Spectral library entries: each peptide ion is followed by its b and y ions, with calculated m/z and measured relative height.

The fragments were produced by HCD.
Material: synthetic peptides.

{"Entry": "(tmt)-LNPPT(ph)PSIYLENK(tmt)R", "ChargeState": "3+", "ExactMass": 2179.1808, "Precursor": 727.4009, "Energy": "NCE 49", "peak_mz": [175.119, 323.714, 343.254, 388.235, 444.777, 457.297, 526.309, 532.377, 554.350, 582.851, 626.367, 646.420, 674.893, 775.462, 888.546, 1051.610, 1164.694, 1251.726, 1348.779], "abundance": [37, 3, 57, 1, 2, 100, 2, 2, 9, 1, 2, 7, 7, 3, 5, 6, 1, 3, 5], "assignment": ["y1", "y3 2+", "b1", "y4 2+", "y5 2+", "b2", "y6 2+", "y2", "b3", "y7 2+", "y8 2+", "y3", "y9 2+", "y4", "y5", "y6", "y7", "y8", "y9"]}

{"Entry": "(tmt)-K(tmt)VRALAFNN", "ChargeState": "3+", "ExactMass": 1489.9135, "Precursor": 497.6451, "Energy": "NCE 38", "peak_mz": [133.061, 247.104, 294.218, 343.752, 421.802, 457.321, 513.863, 549.382, 587.428, 622.916, 679.937, 1097.756], "abundance": [74, 12, 13, 4, 16, 13, 38, 100, 5, 55, 56, 2], "assignment": ["y1", "y2", "b1 2+", "b2 2+", "b3 2+", "b4 2+", "b5 2+", "b6 2+", "b1", "b7 2+", "b8 2+", "b6"]}

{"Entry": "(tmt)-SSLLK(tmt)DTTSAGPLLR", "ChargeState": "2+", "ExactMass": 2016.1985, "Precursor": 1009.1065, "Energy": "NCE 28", "peak_mz": [175.119, 317.202, 404.234, 498.340, 517.318, 555.361, 626.398, 630.402, 694.409, 713.430, 731.930, 750.951, 760.440, 807.493, 808.967, 814.478, 851.009, 865.509, 915.526, 922.051, 1030.553, 1102.687, 1387.811, 1462.852, 1500.895, 1519.873, 1701.011, 1843.094], "abundance": [46, 15, 15, 7, 43, 9, 7, 38, 6, 11, 5, 9, 15, 19, 5, 12, 11, 21, 100, 22, 26, 80, 24, 6, 14, 7, 8, 23], "assignment": ["y1", "b1", "b2", "y4", "b3", "y5", "y6", "b4", "y11 2+", "y7", "b10 2+", "y12 2+", "b11 2+", "y13 2+", "b12 2+", "y8", "y14 2+", "b13 2+", "y9", "b14 2+", "y10", "b6", "y11", "b10", "y12", "b11", "y14", "b14"]}

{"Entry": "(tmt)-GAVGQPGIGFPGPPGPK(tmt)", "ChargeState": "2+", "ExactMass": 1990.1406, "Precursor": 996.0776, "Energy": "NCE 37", "peak_mz": [287.192, 358.229, 376.276, 457.297, 473.328, 514.319, 530.350, 627.403, 642.377, 724.456, 739.430, 781.477, 796.451, 878.530, 909.536, 966.557, 1025.598, 1082.620, 1113.625, 1195.704, 1267.700, 1349.778], "abundance": [26, 72, 12, 49, 48, 53, 38, 71, 100, 69, 3, 24, 31, 51, 14, 20, 3, 4, 11, 1, 4, 5], "assignment": ["b1", "b2", "y1", "b3", "y2", "b4", "y3", "y4", "b5", "y5", "b6", "y6", "b7", "y7", "b8", "b9", "y8", "y9", "b10", "y10", "b12", "y12"]}

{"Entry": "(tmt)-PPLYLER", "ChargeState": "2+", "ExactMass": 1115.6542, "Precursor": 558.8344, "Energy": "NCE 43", "peak_mz": [175.119, 304.162, 327.223, 417.246, 424.276, 537.360, 580.309, 693.393, 700.423, 790.446, 813.507], "abundance": [100, 7, 7, 7, 3, 52, 7, 4, 51, 32, 11], "assignment": ["y1", "y2", "b1", "y3", "b2", "b3", "y4", "y5", "b4", "y6", "b5"]}

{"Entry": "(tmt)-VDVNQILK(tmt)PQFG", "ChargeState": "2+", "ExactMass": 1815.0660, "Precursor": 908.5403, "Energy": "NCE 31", "peak_mz": [329.239, 351.166, 444.266, 448.219, 543.334, 657.377, 684.934, 785.435, 797.490, 805.477, 871.024, 898.520, 918.561, 1011.604, 1031.645, 1273.747, 1368.861, 1372.815, 1487.842], "abundance": [11, 1, 27, 16, 8, 8, 100, 16, 22, 17, 13, 16, 10, 14, 4, 5, 13, 5, 3], "assignment": ["b1", "y3", "b2", "y4", "b3", "b4", "b8 2+", "b5", "b10 2+", "y5", "b11 2+", "b6", "y6", "b7", "y7", "y9", "b8", "y10", "y11"]}

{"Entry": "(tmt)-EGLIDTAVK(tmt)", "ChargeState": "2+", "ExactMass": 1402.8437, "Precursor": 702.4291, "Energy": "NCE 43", "peak_mz": [359.213, 376.276, 416.234, 475.344, 529.318, 546.381, 642.402, 647.429, 757.429, 762.456, 858.477, 875.540, 929.514, 1028.583, 1045.646], "abundance": [66, 100, 90, 35, 90, 23, 27, 47, 77, 18, 23, 8, 19, 6, 5], "assignment": ["b1", "y1", "b2", "y2", "b3", "y3", "b4", "y4", "b5", "y5", "b6", "y6", "b7", "b8", "y8"]}

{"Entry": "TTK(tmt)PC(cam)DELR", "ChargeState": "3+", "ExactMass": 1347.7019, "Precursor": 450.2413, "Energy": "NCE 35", "peak_mz": [175.119, 203.103, 288.203, 395.182, 417.246, 532.273, 560.361, 573.811, 624.334, 692.303, 789.356], "abundance": [54, 10, 42, 39, 35, 32, 19, 26, 4, 75, 100], "assignment": ["y1", "b2", "y2", "y6 2+", "y3", "y4", "b3", "y7 2+", "y8 2+", "y5", "y6"]}

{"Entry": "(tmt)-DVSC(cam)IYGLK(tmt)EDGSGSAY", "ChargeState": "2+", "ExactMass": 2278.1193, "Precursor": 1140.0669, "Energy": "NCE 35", "peak_mz": [182.081, 253.118, 345.197, 444.266, 531.298, 691.328, 747.923, 804.412, 812.444, 869.958, 898.469, 941.985, 967.476, 970.495, 1014.011, 1024.497, 1049.530, 1137.581, 1142.553, 1255.637, 1312.658, 1475.722, 1494.839, 1588.806, 1748.836, 1835.868, 1934.937], "abundance": [2, 1, 65, 32, 19, 39, 19, 29, 18, 100, 10, 11, 20, 14, 21, 18, 16, 12, 14, 5, 16, 13, 1, 3, 1, 4, 1], "assignment": ["y1", "y2", "b1", "b2", "b3", "b4", "b9 2+", "b5", "b10 2+", "b11 2+", "b12 2+", "b13 2+", "b6", "b14 2+", "b15 2+", "b7", "b16 2+", "b8", "y9", "y10", "y11", "y12", "b9", "y13", "y14", "y15", "y16"]}

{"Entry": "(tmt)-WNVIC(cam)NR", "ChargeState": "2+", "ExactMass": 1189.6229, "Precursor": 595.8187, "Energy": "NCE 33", "peak_mz": [175.119, 289.162, 416.250, 449.193, 530.292, 562.277, 629.361, 661.345, 742.445, 775.388, 902.476, 1016.518], "abundance": [79, 18, 49, 18, 56, 25, 100, 16, 69, 56, 17, 20], "assignment": ["y1", "y2", "b1", "y3", "b2", "y4", "b3", "y5", "b4", "y6", "b5", "b6"]}

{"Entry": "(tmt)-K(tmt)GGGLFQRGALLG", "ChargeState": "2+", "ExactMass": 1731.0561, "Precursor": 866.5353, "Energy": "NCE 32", "peak_mz": [189.123, 509.826, 573.855, 586.367, 587.428, 644.450, 651.906, 680.417, 701.471, 714.426, 715.935, 758.492, 772.477, 829.019, 861.494, 871.577, 1018.645, 1031.600, 1088.621, 1145.643], "abundance": [15, 16, 38, 16, 100, 7, 73, 20, 16, 15, 51, 62, 91, 75, 18, 18, 13, 9, 18, 73], "assignment": ["y2", "b6 2+", "b7 2+", "y6", "b1", "b2", "b8 2+", "b9 2+", "b3", "y7", "b10 2+", "b4", "b11 2+", "b12 2+", "y8", "b5", "b6", "y10", "y11", "y12"]}